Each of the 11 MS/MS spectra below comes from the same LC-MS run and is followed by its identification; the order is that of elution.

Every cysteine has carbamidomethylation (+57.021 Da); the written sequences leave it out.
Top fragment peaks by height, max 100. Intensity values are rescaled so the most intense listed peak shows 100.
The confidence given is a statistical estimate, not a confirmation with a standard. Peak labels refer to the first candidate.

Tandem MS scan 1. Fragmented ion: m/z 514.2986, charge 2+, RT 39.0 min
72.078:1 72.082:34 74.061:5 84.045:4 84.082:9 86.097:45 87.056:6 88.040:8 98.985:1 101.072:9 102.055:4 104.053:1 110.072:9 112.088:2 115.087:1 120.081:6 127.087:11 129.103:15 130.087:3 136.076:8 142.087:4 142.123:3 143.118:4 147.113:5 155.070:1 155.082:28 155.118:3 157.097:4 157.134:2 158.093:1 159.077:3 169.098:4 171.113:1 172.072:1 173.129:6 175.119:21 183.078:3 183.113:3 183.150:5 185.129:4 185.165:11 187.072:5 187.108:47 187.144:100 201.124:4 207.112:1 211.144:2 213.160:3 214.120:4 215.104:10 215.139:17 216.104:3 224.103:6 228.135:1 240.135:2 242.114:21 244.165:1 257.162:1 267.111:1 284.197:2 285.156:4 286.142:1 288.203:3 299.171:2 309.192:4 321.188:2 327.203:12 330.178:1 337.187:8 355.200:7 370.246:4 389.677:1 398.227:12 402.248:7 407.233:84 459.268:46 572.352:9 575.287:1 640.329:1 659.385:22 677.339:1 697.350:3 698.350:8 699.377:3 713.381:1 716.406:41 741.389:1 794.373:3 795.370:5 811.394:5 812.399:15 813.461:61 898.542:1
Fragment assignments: 175.12 is y1 +R, 402.25 is y4 +GAV, 459.27 is y5 +G, 572.35 is y6 +I, 659.39 is y7 +S, 716.41 is y8 +G, 813.46 is y9 +P, 407.23 is y9^2, 215.14 is b2 +TI, 158.09 is y1-NH3, 257.16 is y2-NH3, 321.19 is y7-H2O^2, 699.38 is y8-NH3, 398.23 is y9-H2O^2, 74.06 is a1, 187.14 is a2, 284.20 is a3, 127.09 is internal PG-CO, 143.12 is internal IG-CO, 155.08 is internal PG, 171.11 is internal IG, 173.13 is internal SI-CO, 183.11 is internal SI-H2O, 183.15 is internal IP-CO, 201.12 is internal SI, 211.14 is internal IP, 224.10 is internal PGS-H2O, 228.14 is internal IGG, 242.11 is internal PGS, 285.16 is internal GGAV, 299.17 is internal IGGA, 355.20 is internal IPGS, 72.08 is V immonium, 86.10 is L/I immonium, 112.09 is R-NH3 immonium
ID: TIPGSIGGAVR, secure
Formula: C44H78N14O14
Share of listed intensity explained: 68%
Protein match: UDP-N-acetylenolpyruvoylglucosamine reductase (murB, A1BAL1)
Precursor neutral mass: 1026.583 Da

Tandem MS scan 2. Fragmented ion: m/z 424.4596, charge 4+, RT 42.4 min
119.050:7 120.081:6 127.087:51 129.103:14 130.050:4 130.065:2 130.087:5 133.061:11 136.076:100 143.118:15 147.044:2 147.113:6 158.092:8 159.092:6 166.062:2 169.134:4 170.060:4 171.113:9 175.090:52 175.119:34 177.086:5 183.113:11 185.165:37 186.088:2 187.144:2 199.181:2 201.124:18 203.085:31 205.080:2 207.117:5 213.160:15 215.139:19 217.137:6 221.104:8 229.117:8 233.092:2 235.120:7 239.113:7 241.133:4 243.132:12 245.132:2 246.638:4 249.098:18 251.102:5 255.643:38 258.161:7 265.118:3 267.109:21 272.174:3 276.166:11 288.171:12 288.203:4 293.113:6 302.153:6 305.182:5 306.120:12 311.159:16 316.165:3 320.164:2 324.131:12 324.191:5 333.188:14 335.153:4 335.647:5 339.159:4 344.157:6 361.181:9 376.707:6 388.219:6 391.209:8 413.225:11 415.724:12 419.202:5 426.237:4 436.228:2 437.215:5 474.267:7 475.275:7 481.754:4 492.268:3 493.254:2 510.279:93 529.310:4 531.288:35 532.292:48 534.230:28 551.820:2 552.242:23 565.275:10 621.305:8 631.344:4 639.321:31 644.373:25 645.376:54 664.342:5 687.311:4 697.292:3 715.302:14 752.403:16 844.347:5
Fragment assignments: 175.12 is y1 +R, 276.17 is y2 +T, 413.23 is y3 +H, 207.12 is y3^2, 510.28 is y4 +P, 255.64 is y4^2, 639.32 is y5 +E, 320.16 is y5^2, 752.40 is y6 +I, 376.71 is y6^2, 426.24 is y7^2 +V, 267.11 is b2 +EH, 324.13 is b3 +G, 437.22 is b4 +L, 552.24 is b5 +D, 715.30 is b6 +Y, 844.35 is b7 +E, 158.09 is y1-NH3, 492.27 is y4-H2O, 493.25 is y4-NH3, 246.64 is y4-H2O^2, 621.31 is y5-H2O, 311.16 is y5-H2O^2, 481.75 is y8-H2O^2, 249.10 is b2-H2O, 306.12 is b3-H2O, 419.20 is b4-H2O, 534.23 is b5-H2O, 697.29 is b6-H2O, 239.11 is a2, 687.31 is a6, 143.12 is internal GL-CO, 171.11 is internal GL, 185.17 is internal VI-CO, 201.12 is internal LD-CO, 213.16 is internal VI, 215.14 is internal IE-CO, 229.12 is internal LD, 235.12 is internal PH, 243.13 is internal IE, 265.12 is internal YE-CO, 293.11 is internal YE, 136.08 is Y immonium
ID: EHGLDYEVIEPHTR, secure
Formula: C74H111N21O25
Share of listed intensity explained: 55%
Protein match: ETC complex I subunit conserved region (Pden_1309, A1B1M0)
Precursor neutral mass: 1693.809 Da

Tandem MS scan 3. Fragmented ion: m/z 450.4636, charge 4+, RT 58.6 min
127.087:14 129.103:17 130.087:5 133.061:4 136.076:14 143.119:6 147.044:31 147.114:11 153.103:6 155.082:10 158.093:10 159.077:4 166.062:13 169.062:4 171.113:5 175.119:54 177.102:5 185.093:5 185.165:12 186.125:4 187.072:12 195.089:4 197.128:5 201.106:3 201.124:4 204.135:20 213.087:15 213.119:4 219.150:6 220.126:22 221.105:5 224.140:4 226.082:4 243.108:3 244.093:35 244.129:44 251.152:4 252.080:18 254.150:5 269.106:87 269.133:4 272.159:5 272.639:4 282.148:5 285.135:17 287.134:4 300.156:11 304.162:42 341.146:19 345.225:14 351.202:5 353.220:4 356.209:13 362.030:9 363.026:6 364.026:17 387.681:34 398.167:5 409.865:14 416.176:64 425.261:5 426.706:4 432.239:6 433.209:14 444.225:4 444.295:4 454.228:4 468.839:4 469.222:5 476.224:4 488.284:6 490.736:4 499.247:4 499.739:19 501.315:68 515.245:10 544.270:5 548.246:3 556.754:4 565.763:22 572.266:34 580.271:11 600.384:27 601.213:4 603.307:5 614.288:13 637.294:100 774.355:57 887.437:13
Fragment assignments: 175.12 is y1 +R, 304.16 is y2 +E, 433.21 is y3 +E, 580.27 is y4 +F, 637.29 is y5 +G, 774.36 is y6 +H, 387.68 is y6^2, 887.44 is y7 +L, 444.23 is y7^2, 565.76 is y9^2 +DQ, 614.29 is y10^2 +P, 409.87 is y10^3, 269.11 is b2 +MH, 416.18 is b3 +F, 515.25 is b4 +V, 572.27 is b5 +G, 158.09 is y1-NH3, 287.13 is y2-NH3, 499.25 is y8-H2O^2, 499.74 is y8-NH3^2, 556.75 is y9-H2O^2, 398.17 is b3-H2O, 544.27 is a5, 127.09 is internal GP-CO, 155.08 is internal GP, 185.09 is internal PD-CO, 195.09 is internal HG, 213.09 is internal PD, 244.09 is internal DQ, 251.15 is internal LH, 254.15 is internal VGP, 285.14 is internal HF, 341.15 is internal PDQ, 454.23 is internal PDQL
ID: MHFVGPDQLHGFEER, secure
Formula: C80H115N23O23S
Share of listed intensity explained: 58%
Protein match: Sulfatase (Pden_2286, A1B4D3)
Precursor neutral mass: 1797.825 Da

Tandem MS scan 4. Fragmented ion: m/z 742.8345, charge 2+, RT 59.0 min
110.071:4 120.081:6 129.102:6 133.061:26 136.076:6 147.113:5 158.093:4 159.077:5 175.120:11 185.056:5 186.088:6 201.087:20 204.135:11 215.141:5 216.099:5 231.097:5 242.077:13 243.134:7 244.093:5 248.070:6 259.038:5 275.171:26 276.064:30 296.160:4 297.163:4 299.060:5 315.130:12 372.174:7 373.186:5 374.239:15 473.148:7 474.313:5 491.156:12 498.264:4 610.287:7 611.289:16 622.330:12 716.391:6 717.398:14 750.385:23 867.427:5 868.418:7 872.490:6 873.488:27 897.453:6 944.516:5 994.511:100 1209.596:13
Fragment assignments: 175.12 is y1 +R, 622.33 is y5, 750.39 is y7 +GA, 897.45 is y8 +F, 994.51 is y9 +P, 1209.60 is y12 +GGT, 276.06 is b2 +DC, 491.16 is b5 +GGT, 158.09 is y1-NH3, 473.15 is b5-H2O, 248.07 is a2, 159.08 is internal GT, 186.09 is internal GAG, 216.10 is internal GGT, 373.19 is internal PFGA, 120.08 is F immonium, 136.08 is Y immonium
ID: DCGGTPFGAGNLYR, probable
Formula: C63H93N19O21S
Share of listed intensity explained: 47%
Protein match: CHAD domain containing protein (Pden_0072, A1AY45)
Precursor neutral mass: 1483.654 Da

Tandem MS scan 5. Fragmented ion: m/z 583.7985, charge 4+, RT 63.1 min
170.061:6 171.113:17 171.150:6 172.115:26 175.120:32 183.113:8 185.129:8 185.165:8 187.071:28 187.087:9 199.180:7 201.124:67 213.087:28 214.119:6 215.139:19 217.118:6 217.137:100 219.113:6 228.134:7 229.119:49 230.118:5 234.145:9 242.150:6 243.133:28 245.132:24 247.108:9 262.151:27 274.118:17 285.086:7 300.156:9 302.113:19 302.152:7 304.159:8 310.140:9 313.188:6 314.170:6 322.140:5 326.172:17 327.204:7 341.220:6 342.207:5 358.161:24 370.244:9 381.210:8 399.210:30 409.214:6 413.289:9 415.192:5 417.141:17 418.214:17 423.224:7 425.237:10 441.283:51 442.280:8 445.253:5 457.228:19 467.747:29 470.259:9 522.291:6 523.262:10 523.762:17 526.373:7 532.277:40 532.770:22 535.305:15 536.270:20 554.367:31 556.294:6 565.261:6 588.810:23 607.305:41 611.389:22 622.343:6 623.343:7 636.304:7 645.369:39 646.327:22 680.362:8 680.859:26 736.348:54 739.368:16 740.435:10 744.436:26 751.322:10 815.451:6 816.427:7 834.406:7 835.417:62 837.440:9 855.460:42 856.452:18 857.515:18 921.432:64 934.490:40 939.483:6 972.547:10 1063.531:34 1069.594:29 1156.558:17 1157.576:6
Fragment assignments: 175.12 is y1 +R, 262.15 is y2 +S, 399.21 is y3 +H, 536.27 is y4 +H, 607.31 is y5 +A, 304.16 is y5^2, 736.35 is y6 +E, 835.42 is y7 +V, 418.21 is y7^2, 934.49 is y8 +V, 467.75 is y8^2, 1063.53 is y9 +E, 532.28 is y9^2, 588.81 is y10^2 +I, 646.33 is y11^2 +D, 739.37 is y12^2 +W, 370.24 is b4, 441.28 is b5 +A, 554.37 is b6 +L, 611.39 is b7 +G, 740.44 is b8 +E, 855.46 is b9 +D, 1156.56 is b11 +WD, 409.21 is y7-H2O^2, 523.26 is y9-H2O^2, 523.76 is y9-NH3^2, 837.44 is b9-H2O, 413.29 is a5, 526.37 is a6, 214.12 is internal AAA, 242.15 is internal VAA, 300.16 is internal LGE, 313.19 is internal VAAA, 327.20 is internal AAAL, 358.16 is internal DIE, 417.14 is internal DWD, 457.23 is internal DIEV
ID: KVAAALGEDWDIEVVEAHHSR, secure
Formula: C102H158N30O33
Share of listed intensity explained: 46%
Protein match: 4-hydroxy-tetrahydrodipicolinate reductase (dapB, A1B5T8)
Precursor neutral mass: 2331.165 Da

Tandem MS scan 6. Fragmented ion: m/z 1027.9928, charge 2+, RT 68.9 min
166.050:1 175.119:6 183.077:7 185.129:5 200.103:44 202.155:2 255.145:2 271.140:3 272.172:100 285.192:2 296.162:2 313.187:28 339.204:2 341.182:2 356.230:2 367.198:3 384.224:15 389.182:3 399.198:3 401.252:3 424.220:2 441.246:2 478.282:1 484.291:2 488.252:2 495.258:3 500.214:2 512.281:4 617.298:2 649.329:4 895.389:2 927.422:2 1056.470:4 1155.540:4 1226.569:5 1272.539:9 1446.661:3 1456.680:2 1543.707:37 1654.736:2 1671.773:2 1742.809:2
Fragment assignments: 175.12 is y1 +R, 272.17 is y2 +P, 649.33 is y5 +YVD, 927.42 is y7 +YD, 1056.47 is y8 +E, 1155.54 is y9 +V, 1226.57 is y10 +A, 1446.66 is y12 +GY, 1543.71 is y13 +P, 1671.77 is y14 +Q, 1742.81 is y15 +A, 200.10 is b2 +AQ, 313.19 is b3 +I, 384.22 is b4 +A, 512.28 is b5 +Q, 255.15 is y2-NH3, 1654.74 is y14-NH3, 183.08 is b2-NH3, 296.16 is b3-NH3, 367.20 is b4-NH3, 495.26 is b5-NH3, 285.19 is a3, 356.23 is a4, 484.29 is a5, 185.13 is internal IA, 389.18 is internal PGYA, 441.25 is internal QIAQ, 488.25 is internal PGYAV, 617.30 is internal PGYAVE
ID: AQIAQPGYAVEYDYVDPR, secure
Formula: C93H135N23O30
Share of listed intensity explained: 90%
Protein match: tRNA uridine 5-carboxymethylaminomethyl modification enzyme MnmG (mnmG, A1AXX7)
Precursor neutral mass: 2053.971 Da

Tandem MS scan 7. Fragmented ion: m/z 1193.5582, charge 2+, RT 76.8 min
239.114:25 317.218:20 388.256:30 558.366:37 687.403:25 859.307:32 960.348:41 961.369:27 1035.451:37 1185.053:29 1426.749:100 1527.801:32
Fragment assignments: 317.22 is y3 +LGK, 388.26 is y4 +A, 558.37 is y6 +GL, 687.40 is y7 +E, 1426.75 is y13, 1527.80 is y14 +T, 859.31 is b7, 960.35 is b8 +T, 1035.45 is b18^2, 1185.05 is prec-NH3^2, 239.11 is internal TH
ID: MDMDQTHTPMFHQVEGLALGK, probable
Formula: C102H160N28O32S3
Share of listed intensity explained: 94%
Protein match: Phenylalanine--tRNA ligase alpha subunit (pheS, A1B4B8)
Precursor neutral mass: 2385.102 Da

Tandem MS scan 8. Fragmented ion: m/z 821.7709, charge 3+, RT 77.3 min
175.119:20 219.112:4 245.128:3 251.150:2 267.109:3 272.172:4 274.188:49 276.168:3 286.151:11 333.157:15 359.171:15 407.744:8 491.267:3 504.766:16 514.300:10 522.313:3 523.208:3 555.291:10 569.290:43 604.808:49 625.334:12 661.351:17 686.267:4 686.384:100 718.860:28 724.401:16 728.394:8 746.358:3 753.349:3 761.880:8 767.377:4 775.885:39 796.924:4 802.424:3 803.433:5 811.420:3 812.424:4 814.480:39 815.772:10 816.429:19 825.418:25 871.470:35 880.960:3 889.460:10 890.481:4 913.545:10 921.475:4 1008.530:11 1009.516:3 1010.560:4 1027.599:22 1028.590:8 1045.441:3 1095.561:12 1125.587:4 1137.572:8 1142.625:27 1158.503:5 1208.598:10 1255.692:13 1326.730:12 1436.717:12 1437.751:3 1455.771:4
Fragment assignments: 175.12 is y1 +R, 274.19 is y2 +V, 686.38 is y6, 814.48 is y7 +K, 407.74 is y7^2, 913.55 is y8 +V, 1027.60 is y9 +N, 514.30 is y9^2, 1142.63 is y10 +D, 1255.69 is y11 +L, 1326.73 is y12 +A, 1455.77 is y13 +E, 728.39 is y13^2, 796.92 is y14^2 +H, 286.15 is b2 +RE, 625.33 is b5 +PIE, 724.40 is b6 +V, 871.47 is b7 +F, 1008.53 is b8 +H, 504.77 is b8^2, 1137.57 is b9 +E, 569.29 is b9^2, 1208.60 is b10 +A, 604.81 is b10^2, 661.35 is b11^2 +L, 1436.72 is b12 +D, 718.86 is b12^2, 775.89 is b13^2 +N, 825.42 is b14^2 +V, 889.46 is b15^2 +K, 1095.56 is b19^2, 1010.56 is y9-NH3, 1125.59 is y10-NH3, 767.38 is b13-NH3^2, 880.96 is b15-NH3^2, 815.77 is prec-H2O^3, 267.11 is internal HE
ID: REPIEVFHEALDNVKPSVEVR, secure
Formula: C109H175N31O34
Share of listed intensity explained: 83%
Protein match: Small ribosomal subunit protein uS7 (rpsG, A1B022)
Precursor neutral mass: 2462.291 Da

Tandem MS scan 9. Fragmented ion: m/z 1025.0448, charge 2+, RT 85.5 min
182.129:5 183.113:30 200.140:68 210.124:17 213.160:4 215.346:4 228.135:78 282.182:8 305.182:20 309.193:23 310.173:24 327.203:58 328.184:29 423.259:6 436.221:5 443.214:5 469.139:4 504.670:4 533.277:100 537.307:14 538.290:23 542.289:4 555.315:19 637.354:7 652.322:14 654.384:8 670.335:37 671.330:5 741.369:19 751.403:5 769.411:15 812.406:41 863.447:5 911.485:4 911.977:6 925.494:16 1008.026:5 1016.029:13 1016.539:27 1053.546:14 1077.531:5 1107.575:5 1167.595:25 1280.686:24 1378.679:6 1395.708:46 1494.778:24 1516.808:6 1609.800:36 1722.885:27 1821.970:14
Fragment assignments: 305.18 is y3 +TGK, 436.22 is y4 +M, 533.28 is y5 +P, 670.34 is y6 +H, 741.37 is y7 +A, 812.41 is y8 +A, 925.49 is y9 +I, 1053.55 is y10 +Q, 1167.60 is y11 +N, 1280.69 is y12 +L, 1395.71 is y13 +D, 1494.78 is y14 +V, 1609.80 is y15 +D, 1722.89 is y16 +L, 1821.97 is y17 +V, 911.49 is y17^2, 228.14 is b2 +QV, 327.20 is b3 +V, 555.32 is b5 +LD, 654.38 is b6 +V, 769.41 is b7 +D, 1516.81 is b14, 652.32 is y6-H2O, 1378.68 is y13-NH3, 210.12 is b2-H2O, 309.19 is b3-H2O, 310.17 is b3-NH3, 423.26 is b4-NH3, 537.31 is b5-H2O, 538.29 is b5-NH3, 637.35 is b6-NH3, 751.40 is b7-H2O, 1107.58 is b10-NH3, 200.14 is a2, 1016.54 is prec-NH3^2, 213.16 is internal VL, 443.21 is internal LDVD
ID: QVVLDVDLNQIAAHPMTGK, secure
Formula: C89H149N25O28S
Share of listed intensity explained: 87%
Protein match: YceI family protein (Pden_0892, A1B0F9)
Precursor neutral mass: 2048.075 Da

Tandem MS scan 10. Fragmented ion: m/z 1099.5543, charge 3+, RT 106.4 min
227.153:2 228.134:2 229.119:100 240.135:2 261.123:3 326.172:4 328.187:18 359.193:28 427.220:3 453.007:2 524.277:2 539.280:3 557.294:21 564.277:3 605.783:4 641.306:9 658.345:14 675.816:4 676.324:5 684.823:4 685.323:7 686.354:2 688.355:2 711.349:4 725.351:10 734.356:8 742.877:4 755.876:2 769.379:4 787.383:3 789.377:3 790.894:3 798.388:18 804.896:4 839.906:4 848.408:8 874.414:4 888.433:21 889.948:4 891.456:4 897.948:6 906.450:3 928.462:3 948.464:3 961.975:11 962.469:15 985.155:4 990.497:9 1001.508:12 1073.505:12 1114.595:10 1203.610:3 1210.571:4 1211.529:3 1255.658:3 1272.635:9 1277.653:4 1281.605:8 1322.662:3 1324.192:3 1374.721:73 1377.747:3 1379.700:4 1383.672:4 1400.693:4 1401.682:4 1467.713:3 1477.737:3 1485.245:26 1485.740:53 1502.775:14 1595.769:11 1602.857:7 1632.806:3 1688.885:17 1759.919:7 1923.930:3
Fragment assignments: 359.19 is y3 +PDK, 557.29 is y5 +PT, 658.35 is y6 +T, 787.38 is y7 +E, 888.43 is y8 +T, 1001.51 is y9 +I, 1114.60 is y10 +L, 1277.65 is y11 +Y, 1374.72 is y12 +P, 1502.78 is y13 +Q, 1688.89 is y15 +SV, 1759.92 is y16 +A, 1203.61 is y21^2, 1322.66 is y23^2 +TH, 1485.25 is y26^2 +PDL, 990.50 is y26^3, 229.12 is b2 +DL, 328.19 is b3 +V, 891.46 is b8, 1272.64 is b11 +FYA, 1400.69 is b12 +Q, 769.38 is b13^2 +H, 804.90 is b14^2 +A, 848.41 is b15^2 +S, 897.95 is b16^2 +V, 961.98 is b17^2 +Q, 1255.66 is b22^2, 539.28 is y5-H2O, 641.31 is y6-NH3, 1485.74 is y13-NH3, 742.88 is y13-H2O^2, 1383.67 is b12-NH3, 839.91 is b15-NH3^2, 228.13 is internal VQ, 261.12 is internal PY, 326.17 is internal PDL, 427.22 is internal PDLT, 564.28 is internal PDLTH, 711.35 is internal PDLTHF, 962.47 is b17^2+i
ID: DLVPDLTHFYAQHASVQPYLITETPTPDK, secure
Formula: C151H226N36O47
Share of listed intensity explained: 76%
Protein match: Succinate dehydrogenase iron-sulfur subunit (sdhB, Q59662)
Precursor neutral mass: 3295.641 Da

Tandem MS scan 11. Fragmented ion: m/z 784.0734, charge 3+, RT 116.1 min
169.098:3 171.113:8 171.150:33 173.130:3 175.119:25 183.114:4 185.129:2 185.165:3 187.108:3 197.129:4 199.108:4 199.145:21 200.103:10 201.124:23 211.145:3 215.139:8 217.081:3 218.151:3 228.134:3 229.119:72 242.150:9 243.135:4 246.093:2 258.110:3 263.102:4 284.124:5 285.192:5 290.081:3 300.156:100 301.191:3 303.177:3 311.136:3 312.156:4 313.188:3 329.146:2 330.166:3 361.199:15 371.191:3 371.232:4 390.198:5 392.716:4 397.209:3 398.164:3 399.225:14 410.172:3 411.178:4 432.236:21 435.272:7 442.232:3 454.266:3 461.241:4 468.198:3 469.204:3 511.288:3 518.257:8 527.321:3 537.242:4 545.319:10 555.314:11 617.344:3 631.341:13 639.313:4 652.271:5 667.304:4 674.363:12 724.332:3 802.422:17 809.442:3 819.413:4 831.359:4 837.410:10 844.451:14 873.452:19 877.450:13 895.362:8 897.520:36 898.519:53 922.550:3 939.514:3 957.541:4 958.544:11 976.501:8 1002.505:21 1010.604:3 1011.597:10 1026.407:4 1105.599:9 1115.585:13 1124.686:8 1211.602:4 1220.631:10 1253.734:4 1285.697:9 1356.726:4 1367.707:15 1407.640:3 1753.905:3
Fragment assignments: 175.12 is y1 +R, 361.20 is y2 +W, 432.24 is y3 +A, 545.32 is y4 +I, 674.36 is y5 +E, 802.42 is y6 +Q, 873.45 is y7 +A, 1002.51 is y8 +E, 1115.59 is y9 +L, 1285.70 is y11 +GL, 1356.73 is y12 +A, 877.45 is y17^2, 976.50 is y19^2 +PT, 229.12 is b2 +DL, 300.16 is b3 +A, 399.23 is b4 +V, 201.12 is a2, 371.23 is a4, 171.11 is internal AV, 185.13 is internal LA, 197.13 is internal VP, 199.11 is internal PT, 200.10 is internal AQ, 215.14 is internal LE-CO, 242.15 is internal AGL, 243.14 is internal LE, 258.11 is internal QE, 311.14 is internal EAQ-H2O, 313.19 is internal AAGL, 329.15 is internal EAQ, 371.19 is internal QEI, 398.16 is internal PDGGA, 442.23 is internal LEAQ, 469.20 is internal PDGGAA
ID: DLAVPTPDGGAAGLLEAQEIAWR, secure
Formula: C104H164N28O34
Share of listed intensity explained: 52%
Protein match: DUF2125 domain-containing protein (Pden_4948, A1BBW4)
Precursor neutral mass: 2349.198 Da

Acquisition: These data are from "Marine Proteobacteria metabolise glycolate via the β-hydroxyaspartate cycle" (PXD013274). The sample comes from Paracoccus denitrificans PD1222. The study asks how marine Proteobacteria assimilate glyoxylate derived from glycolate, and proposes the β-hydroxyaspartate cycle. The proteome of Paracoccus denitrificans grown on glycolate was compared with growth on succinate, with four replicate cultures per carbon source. The sample: strain: PD1222; material: cells; time: mid-exponential phase; extract: SDS lysate, tryptic peptides (SP3). Protein digestion was performed with trypsin. The instrument was Q Exactive.